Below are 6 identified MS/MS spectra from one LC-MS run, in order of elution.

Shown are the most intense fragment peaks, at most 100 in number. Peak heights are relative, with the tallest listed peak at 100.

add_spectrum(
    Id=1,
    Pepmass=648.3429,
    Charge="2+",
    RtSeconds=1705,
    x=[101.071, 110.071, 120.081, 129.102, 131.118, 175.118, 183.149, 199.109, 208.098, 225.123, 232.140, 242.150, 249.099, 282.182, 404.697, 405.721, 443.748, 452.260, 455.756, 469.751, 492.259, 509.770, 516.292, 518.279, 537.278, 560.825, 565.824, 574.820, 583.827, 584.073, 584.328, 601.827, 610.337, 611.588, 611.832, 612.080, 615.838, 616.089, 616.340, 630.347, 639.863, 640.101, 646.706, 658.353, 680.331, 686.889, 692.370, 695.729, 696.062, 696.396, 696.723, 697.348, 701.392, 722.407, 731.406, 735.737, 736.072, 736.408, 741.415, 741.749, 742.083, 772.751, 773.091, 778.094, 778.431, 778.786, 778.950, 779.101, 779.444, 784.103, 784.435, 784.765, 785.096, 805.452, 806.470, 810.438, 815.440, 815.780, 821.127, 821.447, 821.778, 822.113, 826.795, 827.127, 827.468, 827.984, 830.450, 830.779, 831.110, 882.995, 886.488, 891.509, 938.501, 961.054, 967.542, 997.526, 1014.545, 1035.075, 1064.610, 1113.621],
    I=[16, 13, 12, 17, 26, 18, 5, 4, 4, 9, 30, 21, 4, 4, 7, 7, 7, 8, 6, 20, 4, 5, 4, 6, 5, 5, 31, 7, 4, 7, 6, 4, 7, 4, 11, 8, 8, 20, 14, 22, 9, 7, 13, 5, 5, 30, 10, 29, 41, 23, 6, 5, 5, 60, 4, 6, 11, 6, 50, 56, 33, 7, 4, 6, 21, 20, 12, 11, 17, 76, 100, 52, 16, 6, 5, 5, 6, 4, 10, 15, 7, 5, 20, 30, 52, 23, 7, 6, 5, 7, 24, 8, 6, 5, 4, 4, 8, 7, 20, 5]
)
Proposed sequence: GTFNAITVYPGR
Chance of being right: 0.90
Fragment annotation: [(120.08, "immonium F"), (175.12, "y1"), (232.14, "y2"), (492.26, "y4"), (692.37, "y6"), (805.45, "y7")]

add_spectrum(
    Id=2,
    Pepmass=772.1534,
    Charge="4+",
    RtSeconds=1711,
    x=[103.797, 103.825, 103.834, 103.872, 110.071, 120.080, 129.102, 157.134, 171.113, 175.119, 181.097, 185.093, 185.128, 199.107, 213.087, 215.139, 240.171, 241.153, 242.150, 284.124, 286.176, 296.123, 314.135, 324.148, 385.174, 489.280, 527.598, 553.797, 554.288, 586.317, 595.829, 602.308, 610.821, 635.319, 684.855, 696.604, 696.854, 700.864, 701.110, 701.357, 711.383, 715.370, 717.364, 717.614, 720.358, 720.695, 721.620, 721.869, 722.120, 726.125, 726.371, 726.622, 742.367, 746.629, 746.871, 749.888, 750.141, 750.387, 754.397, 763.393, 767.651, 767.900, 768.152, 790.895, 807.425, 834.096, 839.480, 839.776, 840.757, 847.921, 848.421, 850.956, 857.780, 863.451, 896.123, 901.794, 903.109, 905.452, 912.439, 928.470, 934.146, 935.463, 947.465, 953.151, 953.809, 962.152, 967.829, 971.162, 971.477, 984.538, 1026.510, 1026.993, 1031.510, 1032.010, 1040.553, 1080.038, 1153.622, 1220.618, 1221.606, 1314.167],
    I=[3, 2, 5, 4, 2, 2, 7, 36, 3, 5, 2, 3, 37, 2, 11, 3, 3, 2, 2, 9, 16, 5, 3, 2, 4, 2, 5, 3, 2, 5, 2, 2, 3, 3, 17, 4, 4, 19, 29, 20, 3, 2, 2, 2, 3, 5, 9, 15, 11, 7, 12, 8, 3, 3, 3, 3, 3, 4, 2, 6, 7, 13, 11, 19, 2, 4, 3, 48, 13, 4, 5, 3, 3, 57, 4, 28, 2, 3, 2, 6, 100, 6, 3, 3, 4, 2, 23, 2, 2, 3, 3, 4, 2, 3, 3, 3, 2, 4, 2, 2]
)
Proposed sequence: ALTPDAPVLRGTAQNPDVYFQGRETVNR
Chance of being right: 0.99
Fragment annotation: [(120.08, "immonium F"), (157.13, "a2"), (171.11, "internal TP-CO"), (175.12, "y1"), (181.10, "internal TP-H2O"), (185.09, "internal PD-CO"), (185.13, "b2"), (199.11, "internal TP"), (213.09, "internal PD"), (215.14, "internal LT"), (284.12, "internal PDA"), (286.18, "b3"), (296.12, "internal TPD-H2O"), (314.14, "internal TPD"), (385.17, "internal TPDA"), (489.28, "y4"), (527.60, "y13^3"), (553.80, "y9^2"), (635.32, "y10^2"), (684.86, "y11^2"), (700.86, "y25^4"), (701.11, "y25^4+i"), (701.36, "y25^4+2i"), (726.13, "y26^4"), (726.37, "y26^4+i"), (726.62, "y26^4+2i"), (742.37, "y12^2"), (754.40, "y27^4"), (767.65, "p-H2O^4"), (767.90, "p-NH3^4"), (768.15, "p-NH3^4+i"), (790.90, "y13^2"), (807.43, "y21^3"), (839.78, "y22^3"), (847.92, "y14^2"), (848.42, "y14^2+i"), (863.45, "y23^3"), (901.79, "y24^3"), (934.15, "y25^3"), (947.47, "y16^2"), (967.83, "y26^3"), (971.16, "b27^3"), (1026.51, "y18^2")]

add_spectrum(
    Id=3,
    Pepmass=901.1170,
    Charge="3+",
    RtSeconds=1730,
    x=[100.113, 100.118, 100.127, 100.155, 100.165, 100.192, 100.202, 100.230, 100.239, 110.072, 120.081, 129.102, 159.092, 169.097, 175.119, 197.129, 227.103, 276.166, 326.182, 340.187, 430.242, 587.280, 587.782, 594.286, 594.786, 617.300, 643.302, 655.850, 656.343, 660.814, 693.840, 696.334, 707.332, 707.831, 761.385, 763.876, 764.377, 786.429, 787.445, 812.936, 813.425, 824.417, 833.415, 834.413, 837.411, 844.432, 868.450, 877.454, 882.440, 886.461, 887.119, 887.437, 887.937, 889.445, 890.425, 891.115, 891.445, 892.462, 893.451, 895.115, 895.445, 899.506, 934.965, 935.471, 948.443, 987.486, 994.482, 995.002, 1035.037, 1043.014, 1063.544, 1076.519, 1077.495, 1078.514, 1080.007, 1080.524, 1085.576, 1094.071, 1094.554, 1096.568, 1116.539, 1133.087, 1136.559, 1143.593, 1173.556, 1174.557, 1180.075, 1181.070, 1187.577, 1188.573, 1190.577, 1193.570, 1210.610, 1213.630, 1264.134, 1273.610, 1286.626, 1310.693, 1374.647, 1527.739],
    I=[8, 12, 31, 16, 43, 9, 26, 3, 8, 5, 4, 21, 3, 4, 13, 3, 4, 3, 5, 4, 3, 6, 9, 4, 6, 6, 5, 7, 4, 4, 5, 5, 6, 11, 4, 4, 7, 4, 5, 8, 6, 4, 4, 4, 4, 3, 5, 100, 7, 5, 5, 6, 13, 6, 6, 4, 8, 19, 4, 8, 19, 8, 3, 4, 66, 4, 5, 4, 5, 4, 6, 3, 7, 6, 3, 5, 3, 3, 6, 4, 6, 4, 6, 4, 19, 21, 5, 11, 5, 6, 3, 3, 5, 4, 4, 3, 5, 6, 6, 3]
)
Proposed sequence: LAREFSEDERSAPAGGELGWISPAR
Chance of being right: 0.99
Fragment annotation: [(120.08, "immonium F"), (159.09, "immonium W"), (169.10, "internal AP"), (175.12, "y1"), (326.18, "y3-NH3"), (430.24, "y4"), (617.30, "b10^2"), (655.85, "y13^2"), (660.81, "b11^2"), (696.33, "b12^2"), (786.43, "y7"), (812.94, "y16^2"), (833.42, "b7"), (837.41, "b16^2"), (868.45, "y17-H2O^2"), (877.45, "y17^2"), (895.12, "p-H2O^3"), (895.45, "p-NH3^3"), (899.51, "y8"), (934.97, "y18^2"), (935.47, "y18^2+i"), (948.44, "b8"), (1043.01, "y20^2"), (1077.50, "b9"), (1080.01, "b20^2"), (1085.58, "y10"), (1116.54, "y21^2"), (1136.56, "b21^2"), (1180.08, "b22^2"), (1181.07, "y22^2"), (1213.63, "y12"), (1264.13, "b24^2"), (1310.69, "y13"), (1374.65, "b12-NH3")]

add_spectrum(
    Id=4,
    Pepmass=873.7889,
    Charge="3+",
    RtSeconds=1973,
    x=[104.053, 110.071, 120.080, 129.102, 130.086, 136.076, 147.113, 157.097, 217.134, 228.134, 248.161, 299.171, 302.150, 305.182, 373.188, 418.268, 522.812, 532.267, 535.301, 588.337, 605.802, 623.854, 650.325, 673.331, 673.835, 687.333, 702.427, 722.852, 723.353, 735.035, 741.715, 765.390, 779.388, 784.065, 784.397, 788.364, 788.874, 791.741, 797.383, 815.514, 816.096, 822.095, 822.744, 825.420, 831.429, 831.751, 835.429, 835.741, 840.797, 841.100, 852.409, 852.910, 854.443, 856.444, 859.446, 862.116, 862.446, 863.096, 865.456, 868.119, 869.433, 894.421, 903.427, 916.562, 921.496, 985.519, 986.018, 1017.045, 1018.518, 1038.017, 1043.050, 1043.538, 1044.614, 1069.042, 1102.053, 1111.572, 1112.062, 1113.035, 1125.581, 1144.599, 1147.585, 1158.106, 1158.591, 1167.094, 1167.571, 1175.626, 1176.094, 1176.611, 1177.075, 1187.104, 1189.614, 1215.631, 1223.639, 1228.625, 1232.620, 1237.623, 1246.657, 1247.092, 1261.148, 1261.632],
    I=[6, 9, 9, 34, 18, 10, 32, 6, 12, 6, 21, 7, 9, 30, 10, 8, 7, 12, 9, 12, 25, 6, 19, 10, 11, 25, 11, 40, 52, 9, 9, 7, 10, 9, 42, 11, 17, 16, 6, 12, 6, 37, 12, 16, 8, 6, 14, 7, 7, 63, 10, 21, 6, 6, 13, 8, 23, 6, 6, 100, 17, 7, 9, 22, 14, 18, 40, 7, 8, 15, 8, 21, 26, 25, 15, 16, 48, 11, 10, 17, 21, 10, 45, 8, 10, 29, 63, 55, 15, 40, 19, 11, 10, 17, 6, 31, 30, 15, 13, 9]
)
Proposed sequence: VGIGAHDERGAFYAMQTLRQLGTK
Chance of being right: 0.99
Fragment annotation: [(104.05, "immonium M"), (110.07, "immonium H"), (120.08, "immonium F"), (129.10, "a2"), (130.09, "y1-NH3"), (136.08, "immonium Y"), (147.11, "y1"), (157.10, "b2"), (228.13, "internal GIG"), (248.16, "y2"), (299.17, "internal QLG"), (305.18, "y3"), (418.27, "y4"), (522.81, "y9^2"), (532.27, "b11^2"), (535.30, "b6"), (588.34, "y10^2"), (605.80, "b12^2"), (623.85, "y11^2"), (650.33, "b7"), (687.33, "b13^2"), (702.43, "y6"), (722.85, "b14^2"), (723.35, "b14^2+i"), (784.07, "y21^3"), (788.36, "b15^2"), (815.51, "y7"), (852.41, "b16^2"), (868.12, "p-NH3^3"), (894.42, "b17-NH3^2"), (916.56, "y8"), (985.52, "y17^2"), (986.02, "y17^2+i"), (1043.05, "y18^2"), (1044.61, "y9"), (1111.57, "y19^2"), (1158.11, "b21^2"), (1167.09, "y21-NH3^2"), (1223.64, "y22-NH3^2"), (1228.63, "b23-NH3^2")]

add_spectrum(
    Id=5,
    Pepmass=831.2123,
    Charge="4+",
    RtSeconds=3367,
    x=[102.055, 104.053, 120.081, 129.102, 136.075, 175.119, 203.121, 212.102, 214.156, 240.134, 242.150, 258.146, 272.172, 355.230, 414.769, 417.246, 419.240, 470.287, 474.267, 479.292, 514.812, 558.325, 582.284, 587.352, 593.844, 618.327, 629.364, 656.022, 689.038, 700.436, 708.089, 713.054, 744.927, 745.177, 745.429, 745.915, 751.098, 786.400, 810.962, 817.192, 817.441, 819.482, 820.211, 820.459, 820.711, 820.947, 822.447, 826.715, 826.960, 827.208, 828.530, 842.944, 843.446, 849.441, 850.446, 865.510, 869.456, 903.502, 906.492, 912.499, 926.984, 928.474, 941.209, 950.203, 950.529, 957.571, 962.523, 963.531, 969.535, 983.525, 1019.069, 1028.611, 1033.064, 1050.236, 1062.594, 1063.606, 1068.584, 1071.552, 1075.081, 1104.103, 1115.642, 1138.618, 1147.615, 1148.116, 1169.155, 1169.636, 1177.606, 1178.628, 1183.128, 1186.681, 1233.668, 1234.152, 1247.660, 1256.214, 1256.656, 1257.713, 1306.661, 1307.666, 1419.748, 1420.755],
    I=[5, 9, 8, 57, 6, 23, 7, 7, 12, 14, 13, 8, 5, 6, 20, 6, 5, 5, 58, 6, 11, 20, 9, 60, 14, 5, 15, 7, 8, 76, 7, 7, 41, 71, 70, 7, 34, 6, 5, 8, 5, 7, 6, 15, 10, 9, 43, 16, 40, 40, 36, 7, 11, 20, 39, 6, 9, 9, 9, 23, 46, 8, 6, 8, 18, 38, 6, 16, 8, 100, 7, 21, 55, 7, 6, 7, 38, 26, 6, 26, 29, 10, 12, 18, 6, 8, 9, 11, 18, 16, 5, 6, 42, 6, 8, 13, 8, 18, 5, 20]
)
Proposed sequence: MVDIRDILDENTRLPALVAASAEKLLGLER
Chance of being right: 0.99
Fragment annotation: [(102.06, "immonium E"), (104.05, "immonium M"), (175.12, "y1"), (203.12, "a2"), (240.13, "internal EK-H2O"), (242.15, "internal VAA"), (258.15, "internal EK"), (414.77, "y7^2"), (417.25, "y3"), (470.29, "y8-H2O^2"), (474.27, "y4"), (479.29, "y8^2"), (514.81, "y9^2"), (558.33, "y10^2"), (587.35, "y5"), (593.84, "y11^2"), (618.33, "b16^3"), (629.36, "y12^2"), (656.02, "b17^3"), (689.04, "b18^3"), (700.44, "y6"), (708.09, "y20^3"), (744.93, "y27^4"), (745.18, "y27^4+i"), (745.43, "y27^4+2i"), (751.10, "y21^3"), (786.40, "b13^2"), (810.96, "y16-NH3^2"), (819.48, "y16^2"), (826.72, "p-H2O^4"), (826.96, "p-NH3^4"), (827.21, "p-NH3^4+i"), (828.53, "y7"), (842.94, "b14^2"), (843.45, "b7"), (912.50, "b25^3"), (926.98, "b16^2"), (950.20, "b26^3"), (957.57, "y8"), (983.53, "b17^2"), (1028.61, "y9"), (1033.06, "b18^2"), (1068.58, "b19^2"), (1071.55, "b9"), (1104.10, "b20^2"), (1115.64, "y10"), (1138.62, "b21-H2O^2"), (1147.62, "b21^2"), (1148.12, "b21^2+i"), (1183.13, "b22^2"), (1186.68, "y11"), (1247.66, "b23^2"), (1257.71, "y12")]

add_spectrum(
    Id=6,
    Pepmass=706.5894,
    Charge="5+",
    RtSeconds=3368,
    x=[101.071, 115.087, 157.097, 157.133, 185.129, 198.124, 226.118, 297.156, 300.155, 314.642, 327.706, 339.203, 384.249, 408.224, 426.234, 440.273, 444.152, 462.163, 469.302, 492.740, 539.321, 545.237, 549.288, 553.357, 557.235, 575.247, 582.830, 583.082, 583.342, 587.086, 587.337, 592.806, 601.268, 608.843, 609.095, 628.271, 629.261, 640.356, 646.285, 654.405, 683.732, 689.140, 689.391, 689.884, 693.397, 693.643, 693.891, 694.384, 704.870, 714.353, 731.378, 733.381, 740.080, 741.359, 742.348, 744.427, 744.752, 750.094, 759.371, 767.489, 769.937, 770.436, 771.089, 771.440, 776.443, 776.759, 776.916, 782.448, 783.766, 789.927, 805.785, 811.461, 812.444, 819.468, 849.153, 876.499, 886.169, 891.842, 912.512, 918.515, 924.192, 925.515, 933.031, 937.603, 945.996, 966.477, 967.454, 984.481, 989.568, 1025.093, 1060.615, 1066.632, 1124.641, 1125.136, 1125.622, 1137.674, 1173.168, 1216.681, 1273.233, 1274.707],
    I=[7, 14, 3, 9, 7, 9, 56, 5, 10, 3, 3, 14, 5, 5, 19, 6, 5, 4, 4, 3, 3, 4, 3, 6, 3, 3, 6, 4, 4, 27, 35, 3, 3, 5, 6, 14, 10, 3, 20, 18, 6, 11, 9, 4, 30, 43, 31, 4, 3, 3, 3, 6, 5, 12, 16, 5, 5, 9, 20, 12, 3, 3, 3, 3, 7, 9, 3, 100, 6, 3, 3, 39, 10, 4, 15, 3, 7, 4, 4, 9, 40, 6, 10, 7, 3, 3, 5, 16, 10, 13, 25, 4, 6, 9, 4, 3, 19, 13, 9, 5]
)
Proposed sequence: LADMNTLPQISPQAALNLVRNMAEGLLTLHRK
Chance of being right: 0.99
Fragment annotation: [(101.07, "immonium Q"), (157.13, "a2"), (185.13, "b2"), (198.12, "internal PQ-CO"), (226.12, "internal PQ"), (297.16, "internal PQA"), (300.16, "b3"), (327.71, "y5^2"), (339.20, "internal LPQ"), (384.25, "y6^2"), (426.23, "internal NTLP"), (440.27, "y3"), (462.16, "internal DMNT"), (469.30, "y8^2"), (545.24, "b5"), (553.36, "y4"), (628.27, "b6-H2O"), (629.26, "b6-NH3"), (646.29, "b6"), (654.41, "y5"), (683.73, "y18^3"), (731.38, "a7"), (741.36, "b7-H2O"), (742.35, "b7-NH3"), (750.09, "y20^3"), (759.37, "b7"), (767.49, "y6"), (769.94, "y13^2"), (770.44, "y13^2+i"), (782.45, "y21^3"), (811.46, "y22^3"), (819.47, "y14^2"), (849.15, "y23^3"), (891.84, "y24^3"), (924.19, "y25^3"), (933.03, "y16^2"), (937.60, "y8"), (966.48, "b9-H2O"), (967.45, "b9-NH3"), (984.48, "b9"), (989.57, "y17^2"), (1025.09, "y18^2"), (1060.62, "y19^2"), (1066.63, "y9"), (1124.64, "y20^2"), (1125.14, "y20^2+i"), (1137.67, "y10"), (1173.17, "y21^2"), (1216.68, "y22^2"), (1273.23, "y23^2")]

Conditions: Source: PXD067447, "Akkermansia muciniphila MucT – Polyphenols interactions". Sample origin: Akkermansia muciniphila ATCC BAA-835. Conditions of this sample: strain: MucT (ATCC BAA-835); material: cells; medium: basal medium; treatment: vehicle control; time: 21 h. The peptides result from digestion with trypsin. Fragmentation: HCD; instrument: Orbitrap Exploris 480.